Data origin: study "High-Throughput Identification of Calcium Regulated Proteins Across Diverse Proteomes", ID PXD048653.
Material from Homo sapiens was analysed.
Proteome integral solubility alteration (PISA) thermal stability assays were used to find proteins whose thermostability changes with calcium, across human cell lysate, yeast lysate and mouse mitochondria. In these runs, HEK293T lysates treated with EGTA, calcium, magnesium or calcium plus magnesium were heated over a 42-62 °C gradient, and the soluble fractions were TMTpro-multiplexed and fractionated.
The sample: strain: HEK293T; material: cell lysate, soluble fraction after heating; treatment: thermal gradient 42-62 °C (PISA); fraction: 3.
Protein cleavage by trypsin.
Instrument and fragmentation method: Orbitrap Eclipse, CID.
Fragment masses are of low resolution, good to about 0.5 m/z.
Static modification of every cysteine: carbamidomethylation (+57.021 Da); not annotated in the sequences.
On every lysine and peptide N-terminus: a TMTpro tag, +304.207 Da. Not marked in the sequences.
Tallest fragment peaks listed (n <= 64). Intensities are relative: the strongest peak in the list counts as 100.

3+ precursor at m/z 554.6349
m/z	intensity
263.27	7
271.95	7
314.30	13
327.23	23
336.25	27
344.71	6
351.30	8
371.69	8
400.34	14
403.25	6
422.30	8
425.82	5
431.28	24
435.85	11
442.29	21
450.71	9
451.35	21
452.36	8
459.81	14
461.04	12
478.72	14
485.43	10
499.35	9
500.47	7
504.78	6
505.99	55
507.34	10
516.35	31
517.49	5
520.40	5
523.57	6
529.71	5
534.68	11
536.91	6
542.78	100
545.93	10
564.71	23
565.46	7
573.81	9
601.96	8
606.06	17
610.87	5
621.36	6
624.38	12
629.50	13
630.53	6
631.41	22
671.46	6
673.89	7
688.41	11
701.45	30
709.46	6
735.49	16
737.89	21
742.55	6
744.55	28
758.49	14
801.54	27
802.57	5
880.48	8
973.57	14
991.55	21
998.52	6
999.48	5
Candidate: HTQW(kyn)GLDLLDR
Estimated confidence: good
Chemical formula: C67[13C]7H117N19[15N]2O22 | Monoisotopic mass: 1660.8858 Da | Matched intensity: 35% | Cleavages seen: 7 of 10 | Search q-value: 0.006 | Source protein: Cdc42-interacting protein 4 (TRIP10, Q15642) | Protein's organism: Homo sapiens | Observed mass: 1660.883 Da | Residues whose order the peaks leave open: T2-Q3, L9-R11
Labelled peaks:
- y(3), 403.25
- y(4), 516.35
- y(5), 631.41
- y(7), 801.54
- y(8), 991.55
- y(10) 2+, 610.87
- b(1), 442.29
- b(3), 671.46
- b(3) 2+, 336.25
- b(4) 2+, 431.28
- b(5) 2+, 459.81
- b(7) 2+, 573.81
- y(4)-NH3, 499.35
- y(8)-H2O, 973.57
- y(10)-H2O 2+, 601.96
- b(6)-H2O 2+, 507.34
- b(8)-H2O 2+, 621.36
- b(10)-H2O 2+, 735.49
- y(6) or b(10) 2+, 744.55
- y(4) 13C, 517.49
- y(7) 13C, 802.57